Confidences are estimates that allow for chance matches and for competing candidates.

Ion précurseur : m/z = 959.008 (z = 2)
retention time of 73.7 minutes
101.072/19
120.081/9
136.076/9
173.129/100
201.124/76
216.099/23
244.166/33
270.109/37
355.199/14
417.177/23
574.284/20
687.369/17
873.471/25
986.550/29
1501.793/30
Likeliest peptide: SLSQPGDFVLSVLSDQPK [90%]
Modifications: none; Intensity explained: 98%; Protein match: Tyrosine-protein phosphatase non-receptor type (PTPN6, F6U9W6); Neutral mass: 1916.001 Da; Cleavage: one end was not made by the enzyme; Stretches of unproven order: S1-L2, S3-Q4, P5-V9, S11-V12, S14-Q16, P17-K18
Peaks accounted for:
101.072/19 = Imm-Q
120.081/9 = Imm-F
136.076/9 = ?
173.129/100 = a2
201.124/76 = b2
216.099/23 = int(SQ)
244.166/33 = y2
270.109/37 = int(PGD)
355.199/14 = y3-NH3
417.177/23 = int(PGDF)
574.284/20 = y5
687.369/17 = y6
873.471/25 = y8
986.550/29 = y9
1501.793/30 = y14

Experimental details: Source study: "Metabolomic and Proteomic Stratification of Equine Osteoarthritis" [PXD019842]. The sample derives from Equus caballus. Experimental condition: material: synovial fluid; extract: ProteoMiner depleted. Digestion protease: trypsin. Tandem mass spectra were obtained on Q Exactive.